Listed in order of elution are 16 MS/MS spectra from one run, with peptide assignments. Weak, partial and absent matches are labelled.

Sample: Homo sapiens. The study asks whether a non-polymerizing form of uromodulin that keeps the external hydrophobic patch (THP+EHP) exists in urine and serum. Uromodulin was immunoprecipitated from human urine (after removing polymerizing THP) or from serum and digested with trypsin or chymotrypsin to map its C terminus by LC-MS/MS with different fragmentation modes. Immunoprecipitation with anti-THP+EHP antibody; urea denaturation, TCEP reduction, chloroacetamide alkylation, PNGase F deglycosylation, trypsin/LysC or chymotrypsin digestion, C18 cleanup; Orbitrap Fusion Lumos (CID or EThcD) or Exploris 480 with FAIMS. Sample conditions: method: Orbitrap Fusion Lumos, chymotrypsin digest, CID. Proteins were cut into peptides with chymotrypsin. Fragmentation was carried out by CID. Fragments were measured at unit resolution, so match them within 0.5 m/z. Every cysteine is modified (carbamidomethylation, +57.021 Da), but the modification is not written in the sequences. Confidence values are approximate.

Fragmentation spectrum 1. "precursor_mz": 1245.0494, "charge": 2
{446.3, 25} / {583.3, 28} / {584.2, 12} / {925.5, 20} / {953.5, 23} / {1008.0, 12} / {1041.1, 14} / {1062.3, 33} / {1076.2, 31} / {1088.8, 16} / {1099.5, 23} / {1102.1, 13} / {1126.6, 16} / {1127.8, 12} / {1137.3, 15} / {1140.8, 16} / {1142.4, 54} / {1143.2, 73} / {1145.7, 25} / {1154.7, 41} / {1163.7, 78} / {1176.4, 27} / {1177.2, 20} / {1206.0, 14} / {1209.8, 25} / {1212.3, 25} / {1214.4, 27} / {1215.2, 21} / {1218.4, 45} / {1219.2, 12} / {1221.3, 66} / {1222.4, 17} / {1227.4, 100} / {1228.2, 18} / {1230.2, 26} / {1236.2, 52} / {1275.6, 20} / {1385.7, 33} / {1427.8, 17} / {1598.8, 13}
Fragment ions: 1236.2: parent-18^2, 1218.4: y12, 1154.7: b25^2, 1062.3: y11, 1214.4: b13, 953.5: b11-18, 1215.2: b13 M+1, 1275.6: y13, 925.5: y10, 1427.8: b15, 1088.8: y23^2, 1598.8: y16-17, 1219.2: y12 M+1
Call: GQQGSGSGQSPSRGRHGSGSGHSSSY
Chance of being right: 0.60
Precursor neutral mass: 2488.084 Da

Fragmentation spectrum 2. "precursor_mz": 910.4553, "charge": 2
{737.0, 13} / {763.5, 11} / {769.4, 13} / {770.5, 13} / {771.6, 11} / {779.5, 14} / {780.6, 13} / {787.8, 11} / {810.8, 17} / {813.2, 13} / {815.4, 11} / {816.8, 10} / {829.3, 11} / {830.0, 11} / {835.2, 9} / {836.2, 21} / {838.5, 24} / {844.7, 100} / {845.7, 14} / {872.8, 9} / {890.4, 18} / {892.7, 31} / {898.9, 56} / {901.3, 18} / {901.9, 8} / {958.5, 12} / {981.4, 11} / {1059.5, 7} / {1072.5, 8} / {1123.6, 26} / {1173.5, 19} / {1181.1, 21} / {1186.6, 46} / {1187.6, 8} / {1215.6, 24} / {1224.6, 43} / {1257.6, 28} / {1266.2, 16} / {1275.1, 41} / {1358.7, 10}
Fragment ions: 1186.6: b10, 1257.6: b11, 958.5: b8, 1358.7: b12, 1187.6: b10 M+1, 1059.5: a9
Call: SKTEELNREVATNSEL
Chance of being right: 0.90
Theoretical neutral mass: 1818.8959 Da; Precursor neutral mass: 1818.896 Da

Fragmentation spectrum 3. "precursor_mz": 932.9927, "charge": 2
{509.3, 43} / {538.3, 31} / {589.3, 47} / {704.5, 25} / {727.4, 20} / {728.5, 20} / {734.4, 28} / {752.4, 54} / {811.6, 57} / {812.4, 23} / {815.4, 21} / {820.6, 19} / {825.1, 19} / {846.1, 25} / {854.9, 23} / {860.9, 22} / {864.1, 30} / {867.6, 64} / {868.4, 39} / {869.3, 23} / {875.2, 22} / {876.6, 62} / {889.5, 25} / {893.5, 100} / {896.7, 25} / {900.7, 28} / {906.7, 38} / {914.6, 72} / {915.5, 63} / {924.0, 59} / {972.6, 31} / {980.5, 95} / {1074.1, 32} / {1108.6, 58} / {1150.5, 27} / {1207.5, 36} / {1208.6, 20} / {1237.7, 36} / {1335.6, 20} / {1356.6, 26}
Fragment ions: 893.5: y7, 980.5: y8, 876.6: y15^2, 924.0: parent-18^2, 1108.6: y9, 1237.7: y10, 538.3: y4, 972.6: b9, 704.5: y12^2
Call: LSQEGLEKSPEEIRHL
Chance of being right: 0.99
Theoretical neutral mass: 1863.9690 Da; Precursor neutral mass: 1863.971 Da

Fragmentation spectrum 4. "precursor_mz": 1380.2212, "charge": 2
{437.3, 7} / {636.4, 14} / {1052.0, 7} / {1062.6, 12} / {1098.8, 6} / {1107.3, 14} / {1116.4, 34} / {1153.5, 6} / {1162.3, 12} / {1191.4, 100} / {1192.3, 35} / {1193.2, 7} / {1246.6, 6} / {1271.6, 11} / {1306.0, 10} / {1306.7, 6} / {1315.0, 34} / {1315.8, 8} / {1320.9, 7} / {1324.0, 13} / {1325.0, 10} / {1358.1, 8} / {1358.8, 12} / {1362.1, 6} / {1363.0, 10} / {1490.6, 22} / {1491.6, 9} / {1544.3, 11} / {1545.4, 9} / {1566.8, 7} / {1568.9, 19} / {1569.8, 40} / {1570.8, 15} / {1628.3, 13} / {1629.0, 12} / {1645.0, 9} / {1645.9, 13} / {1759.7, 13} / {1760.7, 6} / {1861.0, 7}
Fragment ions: 1315.0: b25^2, 1116.4: y21^2, 1107.3: y21-18^2, 1162.3: b22^2, 1645.0: y15, 437.3: y4, 1052.0: y20^2, 1320.9: y12
Call: TAQLDEELGGTPVQSRVVQGKEPAHL
Chance of being right: 0.90
Theoretical neutral mass: 2758.4250 Da; Precursor neutral mass: 2758.428 Da

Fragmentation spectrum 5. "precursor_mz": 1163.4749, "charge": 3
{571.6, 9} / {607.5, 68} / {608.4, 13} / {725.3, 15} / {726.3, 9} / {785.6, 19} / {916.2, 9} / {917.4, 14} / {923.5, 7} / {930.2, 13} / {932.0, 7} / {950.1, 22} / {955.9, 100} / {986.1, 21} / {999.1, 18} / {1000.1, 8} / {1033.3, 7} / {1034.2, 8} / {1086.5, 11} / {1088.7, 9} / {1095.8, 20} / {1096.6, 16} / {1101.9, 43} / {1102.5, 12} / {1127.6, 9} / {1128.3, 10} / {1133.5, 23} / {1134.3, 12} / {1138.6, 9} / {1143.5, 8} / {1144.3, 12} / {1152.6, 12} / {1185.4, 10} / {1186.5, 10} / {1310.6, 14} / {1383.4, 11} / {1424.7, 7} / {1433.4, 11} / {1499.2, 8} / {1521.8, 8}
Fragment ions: 607.5: b10^2, 1095.8: b26^3, 785.6: b13^2, 917.4: b22^3, 1310.6: b21^2, 930.2: b15^2, 1152.6: b19^2, 1185.4: y8, 1138.6: y17^2, 1143.5: b19-18^2
Call: (pyro)-QVVRSRTCQDINECETTNECREDEMCW
Chance of being right: 0.60
Precursor neutral mass: 3487.403 Da

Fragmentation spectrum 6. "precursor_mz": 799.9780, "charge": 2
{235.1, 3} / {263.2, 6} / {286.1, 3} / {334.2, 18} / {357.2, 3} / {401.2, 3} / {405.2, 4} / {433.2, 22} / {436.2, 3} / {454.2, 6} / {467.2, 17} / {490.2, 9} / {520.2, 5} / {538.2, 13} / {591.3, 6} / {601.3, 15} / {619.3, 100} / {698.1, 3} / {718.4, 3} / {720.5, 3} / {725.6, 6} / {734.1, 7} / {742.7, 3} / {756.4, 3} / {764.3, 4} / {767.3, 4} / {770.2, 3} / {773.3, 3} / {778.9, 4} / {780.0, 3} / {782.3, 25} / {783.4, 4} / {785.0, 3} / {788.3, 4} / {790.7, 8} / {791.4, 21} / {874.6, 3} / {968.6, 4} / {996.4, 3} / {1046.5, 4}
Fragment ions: 790.7: parent-18^2, 968.6: b10, 1046.5: y11, 874.6: y9
Call: KVVLIGDSGVGKSNLL
Chance of being right: 0.70
Precursor neutral mass: 1597.941 Da

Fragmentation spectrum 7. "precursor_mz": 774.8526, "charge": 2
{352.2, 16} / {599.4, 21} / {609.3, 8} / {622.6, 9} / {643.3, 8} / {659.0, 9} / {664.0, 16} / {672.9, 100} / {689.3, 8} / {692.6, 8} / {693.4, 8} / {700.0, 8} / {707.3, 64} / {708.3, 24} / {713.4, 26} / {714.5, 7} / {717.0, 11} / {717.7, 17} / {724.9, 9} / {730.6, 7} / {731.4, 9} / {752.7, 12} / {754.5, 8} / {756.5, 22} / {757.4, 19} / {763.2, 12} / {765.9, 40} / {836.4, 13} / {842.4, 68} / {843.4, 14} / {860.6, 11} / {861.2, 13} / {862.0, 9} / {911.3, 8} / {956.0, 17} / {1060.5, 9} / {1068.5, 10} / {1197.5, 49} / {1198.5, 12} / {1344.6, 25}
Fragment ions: 672.9: b11^2, 842.4: b7, 707.3: y5, 1197.5: b10, 765.9: parent-18^2, 713.4: b6, 1344.6: b11, 708.3: y5 M+1, 599.4: b10^2, 352.2: y2, 843.4: b7 M+1, 836.4: y6, 1198.5: b10 M+1, 1068.5: b9, 689.3: y5-18, 714.5: b6 M+1
Call: RIQEGEEPEEFW
Chance of being right: 0.90
Theoretical neutral mass: 1547.6892 Da; Precursor neutral mass: 1547.691 Da

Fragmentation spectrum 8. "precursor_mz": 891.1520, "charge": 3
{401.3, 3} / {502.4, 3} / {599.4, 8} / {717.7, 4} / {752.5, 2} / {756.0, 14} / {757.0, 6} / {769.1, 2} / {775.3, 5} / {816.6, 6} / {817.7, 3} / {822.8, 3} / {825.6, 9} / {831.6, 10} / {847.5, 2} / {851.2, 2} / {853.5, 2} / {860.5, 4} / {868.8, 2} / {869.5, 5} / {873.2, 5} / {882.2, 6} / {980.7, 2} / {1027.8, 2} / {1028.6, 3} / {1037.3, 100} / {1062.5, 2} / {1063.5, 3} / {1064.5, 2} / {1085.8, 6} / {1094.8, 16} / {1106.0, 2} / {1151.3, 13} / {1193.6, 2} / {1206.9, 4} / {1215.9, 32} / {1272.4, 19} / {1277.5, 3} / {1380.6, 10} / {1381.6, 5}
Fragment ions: 1037.3: y17^2, 1215.9: y20^2, 1272.4: y21^2, 1094.8: y18^2, 1151.3: y19^2, 599.4: b5, 860.5: y7, 502.4: y4, 851.2: y14^2, 769.1: b13-18^2
Call: KIEIDPQFQVVRTQETQEIRTL
Chance of being right: 0.90
Theoretical neutral mass: 2670.4341 Da; Precursor neutral mass: 2670.434 Da

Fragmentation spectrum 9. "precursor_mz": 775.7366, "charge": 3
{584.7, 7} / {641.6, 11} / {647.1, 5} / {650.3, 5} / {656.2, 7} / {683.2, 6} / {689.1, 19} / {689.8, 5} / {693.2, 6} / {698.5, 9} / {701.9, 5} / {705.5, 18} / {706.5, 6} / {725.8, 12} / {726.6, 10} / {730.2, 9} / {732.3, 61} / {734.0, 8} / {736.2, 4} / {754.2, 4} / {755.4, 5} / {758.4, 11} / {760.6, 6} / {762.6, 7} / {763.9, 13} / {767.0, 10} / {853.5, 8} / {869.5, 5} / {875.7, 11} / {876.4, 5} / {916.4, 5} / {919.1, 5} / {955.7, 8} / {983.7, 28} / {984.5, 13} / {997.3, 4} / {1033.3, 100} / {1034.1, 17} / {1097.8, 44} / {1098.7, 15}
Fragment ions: 1033.3: b20^2, 732.3: b21^3, 1097.8: b21^2, 983.7: b19^2, 705.5: b13^2 or y6, 875.7: b17^2, 641.6: b12^2, 734.0: b14^2, 762.6: b15^2, 584.7: b11^2, 919.1: b18^2, 916.4: y9
Call: DTKGPEIRTGILQGGPESEVEL
Chance of being right: 0.99
Theoretical neutral mass: 2324.1860 Da; Precursor neutral mass: 2324.188 Da

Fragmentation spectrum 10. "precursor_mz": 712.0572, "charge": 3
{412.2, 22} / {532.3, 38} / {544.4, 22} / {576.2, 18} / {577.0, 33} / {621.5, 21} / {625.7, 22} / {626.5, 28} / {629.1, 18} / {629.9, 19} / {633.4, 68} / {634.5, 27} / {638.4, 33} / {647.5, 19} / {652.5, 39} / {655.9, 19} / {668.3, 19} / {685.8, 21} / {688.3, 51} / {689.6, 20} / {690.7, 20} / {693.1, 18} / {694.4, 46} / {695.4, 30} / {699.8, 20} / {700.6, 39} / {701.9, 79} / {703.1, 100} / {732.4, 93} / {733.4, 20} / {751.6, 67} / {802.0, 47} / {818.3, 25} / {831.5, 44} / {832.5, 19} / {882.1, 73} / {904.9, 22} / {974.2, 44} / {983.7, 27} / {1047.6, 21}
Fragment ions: 732.4: y6, 701.9: b13^2, 633.4: y5, 751.6: b14^2, 688.3: y18^3, 802.0: b15^2, 831.5: y7, 652.5: b12^2, 532.3: y4, 638.4: y11^2, 983.7: y17^2, 634.5: y5 M+1, 544.4: b10^2 or y14^3, 1047.6: y9, 733.4: y6 M+1, 832.5: y7 M+1, 693.1: b13-18^2
Call: APGYDKVKDISEVVTPRFL
Chance of being right: 0.90
Theoretical neutral mass: 2133.1470 Da; Precursor neutral mass: 2133.150 Da

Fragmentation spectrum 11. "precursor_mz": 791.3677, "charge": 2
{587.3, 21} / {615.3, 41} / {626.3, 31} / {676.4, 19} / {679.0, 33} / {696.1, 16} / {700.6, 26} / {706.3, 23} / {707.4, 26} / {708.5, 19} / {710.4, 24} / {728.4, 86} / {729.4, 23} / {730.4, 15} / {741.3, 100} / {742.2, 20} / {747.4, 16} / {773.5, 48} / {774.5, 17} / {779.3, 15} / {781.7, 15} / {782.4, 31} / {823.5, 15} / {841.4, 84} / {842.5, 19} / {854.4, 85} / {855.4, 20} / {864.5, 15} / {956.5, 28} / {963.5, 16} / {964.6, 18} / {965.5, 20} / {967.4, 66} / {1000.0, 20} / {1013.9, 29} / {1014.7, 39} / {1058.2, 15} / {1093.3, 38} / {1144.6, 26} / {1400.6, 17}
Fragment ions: 741.3: y7, 728.4: b7, 854.4: y8, 841.4: b8, 967.4: y9, 615.3: b6, 782.4: parent-18^2, 626.3: y6, 956.5: b9, 710.4: b7-18, 729.4: b7 M+1, 587.3: a6, 855.4: y8 M+1, 742.2: y7 M+1, 842.5: b8 M+1, 1400.6: b14, 823.5: b8-18
Call: LDTGDIIIDGGNSEY
Chance of being right: 0.90
Theoretical neutral mass: 1580.7206 Da; Precursor neutral mass: 1580.721 Da

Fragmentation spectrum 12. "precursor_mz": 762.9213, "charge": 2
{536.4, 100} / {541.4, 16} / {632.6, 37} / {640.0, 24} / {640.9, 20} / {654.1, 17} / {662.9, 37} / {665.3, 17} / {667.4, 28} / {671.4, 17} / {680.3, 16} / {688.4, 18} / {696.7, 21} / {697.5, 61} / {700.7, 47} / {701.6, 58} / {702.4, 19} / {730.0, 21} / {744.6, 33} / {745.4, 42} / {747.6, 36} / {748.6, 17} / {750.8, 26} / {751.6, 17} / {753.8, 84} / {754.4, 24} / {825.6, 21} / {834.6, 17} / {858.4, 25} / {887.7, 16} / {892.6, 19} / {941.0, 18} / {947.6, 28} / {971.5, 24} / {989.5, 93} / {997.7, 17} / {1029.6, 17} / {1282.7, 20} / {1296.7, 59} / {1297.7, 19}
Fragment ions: 536.4: y5, 989.5: b9, 753.8: parent-18^2, 697.5: b13^2, 1296.7: b12, 667.4: y6, 858.4: b8, 971.5: b9-18, 1297.7: b12 M+1
Call: EDLKITGTMPPLPL
Chance of being right: 0.90
Theoretical neutral mass: 1523.8269 Da; Precursor neutral mass: 1523.828 Da

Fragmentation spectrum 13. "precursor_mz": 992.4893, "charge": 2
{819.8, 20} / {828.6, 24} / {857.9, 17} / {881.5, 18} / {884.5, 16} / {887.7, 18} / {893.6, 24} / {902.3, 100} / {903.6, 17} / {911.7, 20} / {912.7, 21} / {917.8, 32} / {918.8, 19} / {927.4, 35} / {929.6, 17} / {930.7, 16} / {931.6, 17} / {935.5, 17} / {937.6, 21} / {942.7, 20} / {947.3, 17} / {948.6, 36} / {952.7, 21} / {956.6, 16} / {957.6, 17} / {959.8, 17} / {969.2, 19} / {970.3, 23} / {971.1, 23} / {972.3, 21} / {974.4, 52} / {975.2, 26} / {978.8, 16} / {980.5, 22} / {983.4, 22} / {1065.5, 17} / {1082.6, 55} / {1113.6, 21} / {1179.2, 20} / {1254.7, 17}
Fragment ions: 902.3: y7, 1082.6: b10, 983.4: parent-18^2, 1065.5: b10-17
Call: IKVLDVNDNAPEFAEFY
Chance of being right: 0.90
Theoretical neutral mass: 1982.9626 Da; Precursor neutral mass: 1982.964 Da

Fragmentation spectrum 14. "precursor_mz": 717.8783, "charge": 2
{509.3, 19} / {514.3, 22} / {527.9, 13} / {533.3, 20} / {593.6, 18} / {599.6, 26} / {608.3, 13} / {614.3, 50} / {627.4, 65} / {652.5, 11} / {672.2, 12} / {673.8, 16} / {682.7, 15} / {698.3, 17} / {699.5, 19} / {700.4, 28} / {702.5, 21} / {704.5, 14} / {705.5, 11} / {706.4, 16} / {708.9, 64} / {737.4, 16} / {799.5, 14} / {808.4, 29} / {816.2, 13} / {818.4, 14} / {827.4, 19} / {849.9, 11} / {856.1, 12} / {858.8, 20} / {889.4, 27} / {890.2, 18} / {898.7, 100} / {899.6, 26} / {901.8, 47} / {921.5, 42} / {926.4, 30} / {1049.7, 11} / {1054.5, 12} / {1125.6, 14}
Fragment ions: 627.4: b6, 708.9: parent-18^2, 921.5: y8, 926.4: b9, 808.4: y7, 514.3: b5, 827.4: b8, 509.3: y4, 698.3: b7, 737.4: y6, 1125.6: b11, 608.3: y5, 1054.5: b10
Call: DLDGIIAEVKAQY
Chance of being right: 0.99
Theoretical neutral mass: 1433.7402 Da; Precursor neutral mass: 1433.742 Da

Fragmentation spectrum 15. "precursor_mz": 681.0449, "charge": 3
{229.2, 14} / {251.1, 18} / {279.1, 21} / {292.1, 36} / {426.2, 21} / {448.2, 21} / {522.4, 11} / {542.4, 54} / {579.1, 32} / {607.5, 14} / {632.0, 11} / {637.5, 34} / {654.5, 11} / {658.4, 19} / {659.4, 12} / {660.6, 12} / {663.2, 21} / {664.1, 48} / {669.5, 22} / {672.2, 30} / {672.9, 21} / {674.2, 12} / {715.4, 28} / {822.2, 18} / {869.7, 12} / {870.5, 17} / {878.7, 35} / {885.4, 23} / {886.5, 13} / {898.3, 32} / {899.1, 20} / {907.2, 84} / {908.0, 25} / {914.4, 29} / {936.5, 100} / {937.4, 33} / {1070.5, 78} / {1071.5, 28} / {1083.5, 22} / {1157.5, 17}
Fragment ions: 907.2: b19^2, 664.1: b13^2, 878.7: b18^2, 579.1: b11^2, 715.4: y8, 885.4: y10, 658.4: y7, 822.2: b17^2, 251.1: b5^2, 607.5: b12^2, 229.2: y2, 886.5: y10 M+1, 522.4: b10^2
Call: TGKTITDVINIGIGGSDLGPL
Chance of being right: 0.90
Theoretical neutral mass: 2040.1103 Da; Precursor neutral mass: 2040.113 Da

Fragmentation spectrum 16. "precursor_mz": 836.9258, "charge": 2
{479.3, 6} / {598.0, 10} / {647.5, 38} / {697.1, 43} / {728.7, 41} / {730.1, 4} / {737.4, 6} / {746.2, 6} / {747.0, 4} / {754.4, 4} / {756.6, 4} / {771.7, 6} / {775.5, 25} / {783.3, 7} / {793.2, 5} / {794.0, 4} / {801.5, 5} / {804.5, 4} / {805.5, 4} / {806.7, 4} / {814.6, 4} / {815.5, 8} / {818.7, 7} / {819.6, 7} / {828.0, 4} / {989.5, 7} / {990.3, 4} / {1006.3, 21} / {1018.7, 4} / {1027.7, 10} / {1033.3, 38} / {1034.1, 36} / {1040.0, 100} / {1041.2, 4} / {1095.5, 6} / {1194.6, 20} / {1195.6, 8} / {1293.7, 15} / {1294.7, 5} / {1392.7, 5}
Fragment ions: 697.1: b14^2, 647.5: b13^2, 1194.6: b12, 1293.7: b13, 598.0: b12^2, 1195.6: b12 M+1, 819.6: y7, 1095.5: b11, 479.3: y4, 1392.7: b14, 801.5: y7-18, 1294.7: b13 M+1, 828.0: parent-18^2
Call: (pyro)-QEALDAAGDKLVVVDF
Chance of being right: 0.90
Theoretical neutral mass: 1671.8356 Da; Precursor neutral mass: 1671.837 Da